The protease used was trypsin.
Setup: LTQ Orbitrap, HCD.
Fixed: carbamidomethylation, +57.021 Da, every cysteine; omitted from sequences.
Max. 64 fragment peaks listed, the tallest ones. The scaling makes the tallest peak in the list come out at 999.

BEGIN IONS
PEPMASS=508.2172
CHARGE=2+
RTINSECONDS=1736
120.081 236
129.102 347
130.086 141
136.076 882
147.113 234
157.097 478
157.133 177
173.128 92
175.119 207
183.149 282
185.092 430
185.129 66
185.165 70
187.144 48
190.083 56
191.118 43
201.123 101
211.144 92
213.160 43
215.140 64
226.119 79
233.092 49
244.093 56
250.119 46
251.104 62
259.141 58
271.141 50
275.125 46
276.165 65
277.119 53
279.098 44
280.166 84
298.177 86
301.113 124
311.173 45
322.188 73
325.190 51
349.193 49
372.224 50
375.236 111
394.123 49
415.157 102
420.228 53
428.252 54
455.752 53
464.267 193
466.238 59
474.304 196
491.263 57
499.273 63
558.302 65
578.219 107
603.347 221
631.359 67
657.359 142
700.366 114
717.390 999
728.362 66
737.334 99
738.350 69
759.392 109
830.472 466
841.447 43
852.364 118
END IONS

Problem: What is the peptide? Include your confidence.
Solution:
1. YDDMAAAMK [very high, 99%]

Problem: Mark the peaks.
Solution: y_1-H2O 129.102, y_1-NH3 130.086, immonium Y 136.076, y_1 147.113, a_2 251.104, b_2 279.098, y_3 349.193, b_3 394.123, y_4 420.228, y_5 491.263, y_7 737.334, y_8 852.364

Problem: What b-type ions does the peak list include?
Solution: b2 and b3.

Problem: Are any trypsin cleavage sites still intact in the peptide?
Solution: Missed sites: 0.

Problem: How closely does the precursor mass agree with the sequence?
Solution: The deviation from the calculated m/z of 508.2148 is +4.7 ppm.

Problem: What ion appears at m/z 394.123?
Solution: You are looking at b_3 at m/z 394.123, which corresponds to the first 3 residues (YDD), charge 1+.